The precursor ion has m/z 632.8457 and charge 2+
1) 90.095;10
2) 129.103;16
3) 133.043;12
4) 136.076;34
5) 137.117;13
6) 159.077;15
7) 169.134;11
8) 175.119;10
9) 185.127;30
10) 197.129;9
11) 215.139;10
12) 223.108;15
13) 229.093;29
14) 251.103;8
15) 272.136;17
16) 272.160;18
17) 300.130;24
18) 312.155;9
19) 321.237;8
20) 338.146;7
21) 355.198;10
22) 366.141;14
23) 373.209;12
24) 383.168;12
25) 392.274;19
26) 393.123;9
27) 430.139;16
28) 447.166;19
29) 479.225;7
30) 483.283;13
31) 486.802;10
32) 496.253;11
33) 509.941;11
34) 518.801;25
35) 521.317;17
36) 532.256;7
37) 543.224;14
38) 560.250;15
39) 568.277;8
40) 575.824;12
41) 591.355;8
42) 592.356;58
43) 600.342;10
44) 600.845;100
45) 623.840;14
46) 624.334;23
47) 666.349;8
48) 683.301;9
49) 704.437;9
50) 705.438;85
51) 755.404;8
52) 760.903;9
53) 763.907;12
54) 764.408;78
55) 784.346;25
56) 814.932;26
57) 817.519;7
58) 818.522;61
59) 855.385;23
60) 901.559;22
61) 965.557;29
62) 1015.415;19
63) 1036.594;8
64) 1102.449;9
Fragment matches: 185.127 (y1 +R(+10.01)), 321.237 (y2 +K(+8.01)), 392.274 (y3 +A), 521.317 (y4 +E), 592.356 (y5 +A), 705.438 (y6 +I), 818.522 (y7 +I), 965.557 (y8 +M(+15.99)), 483.283 (y8++), 1036.594 (y9 +A), 518.801 (y9++), 575.824 (y10++ +N), 229.093 (b3 +GGN), 300.130 (b4 +A), 447.166 (b5 +M(+15.99)), 560.250 (b6 +I), 901.559 (y8-CH4SO), 486.802 (y9-CH4SO++), 383.168 (b5-CH4SO), 430.139 (b5-NH3), 496.253 (b6-CH4SO), 543.224 (b6-NH3), 272.136 (a4), 532.256 (a6), 600.845 (precursor-CH4SO++), 623.840 (precursor-H2O++), 624.334 (precursor-NH3++)
Candidates, best first:
* GGNAM(+15.99)IIAEAK(+8.01)R(+10.01): 0.99
Modified residues: oxidation on M5, a heavy SILAC label on K11 and a heavy SILAC label on R12
Molecular formula: C39[13C]12H91N11[15N]6O17S
Monoisotopic mass: 1263.6724 Da
Precursor mass error: +3.5 ppm
Share of listed intensity explained: 57%
Bond coverage: 10 of 11
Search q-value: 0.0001
Residues the ladder does not order: none

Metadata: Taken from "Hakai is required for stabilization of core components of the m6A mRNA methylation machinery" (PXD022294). Taxonomy: Drosophila melanogaster. The sample: strain: S2R+; material: cells; silac mix: Hakai knockdown (heavy) vs lacZ control knockdown (light), forward. The peptides come from proteins digested with trypsin. Setup: Q Exactive Plus, HCD.